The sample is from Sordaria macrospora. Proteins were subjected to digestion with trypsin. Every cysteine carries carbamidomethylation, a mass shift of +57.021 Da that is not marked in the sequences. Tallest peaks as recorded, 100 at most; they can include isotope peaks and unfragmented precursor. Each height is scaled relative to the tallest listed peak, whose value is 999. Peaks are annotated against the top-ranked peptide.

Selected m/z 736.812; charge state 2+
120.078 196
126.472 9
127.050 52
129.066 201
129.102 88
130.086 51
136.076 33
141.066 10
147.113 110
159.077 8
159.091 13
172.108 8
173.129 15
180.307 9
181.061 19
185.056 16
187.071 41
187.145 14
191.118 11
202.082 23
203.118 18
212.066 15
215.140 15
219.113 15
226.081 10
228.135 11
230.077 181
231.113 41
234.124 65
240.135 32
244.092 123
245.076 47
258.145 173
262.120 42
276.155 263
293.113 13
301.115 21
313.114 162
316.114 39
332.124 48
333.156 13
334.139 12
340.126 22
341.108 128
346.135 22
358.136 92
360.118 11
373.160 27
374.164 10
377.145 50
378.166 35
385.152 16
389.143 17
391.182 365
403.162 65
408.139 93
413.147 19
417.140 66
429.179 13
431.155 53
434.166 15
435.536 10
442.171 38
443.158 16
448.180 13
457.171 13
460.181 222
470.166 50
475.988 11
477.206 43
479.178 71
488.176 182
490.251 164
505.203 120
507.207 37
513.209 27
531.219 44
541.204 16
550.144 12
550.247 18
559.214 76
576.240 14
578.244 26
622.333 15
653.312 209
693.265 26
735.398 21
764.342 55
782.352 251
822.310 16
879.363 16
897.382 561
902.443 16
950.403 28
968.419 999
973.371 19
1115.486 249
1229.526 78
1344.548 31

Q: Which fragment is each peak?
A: 147.113 y1; 276.155 y2; 391.182 y3; 490.251 y4; 653.312 y5; 782.352 y6; 897.382 y7; 968.419 y8; 1115.486 y9; 1229.526 y10; 1344.548 y11; 129.066 b2; 244.092 b3; 358.136 b4; 505.203 b5; 576.240 b6; 129.102 y1-18; 130.086 y1-17; 258.145 y2-18; 764.342 y6-18; 950.403 y8-18; 226.081 b3-18; 340.126 b4-18; 341.108 b4-17; 488.176 b5-17; 559.214 b6-17; 477.206 a5; 159.077 int(AD-28); 187.071 int(AD); 191.118 int(FA-28); 202.082 int(DN-28); 219.113 int(FA); 230.077 int(DN); 234.124 int(NF-28); 245.076 int(DE); 262.120 int(NF); 293.113 int(EY); 301.115 int(ADN); 316.114 int(ADE); 333.156 int(NFA); 334.139 int(FAD); 377.145 int(DNF); 378.166 int(YVD); 408.139 int(DEY); 448.180 int(ADNF); 479.178 int(ADEY); 507.207 int(DEYV); 120.078 F immonium; 136.076 Y immonium

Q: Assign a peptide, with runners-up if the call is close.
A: GADNFADEYVDEK [high]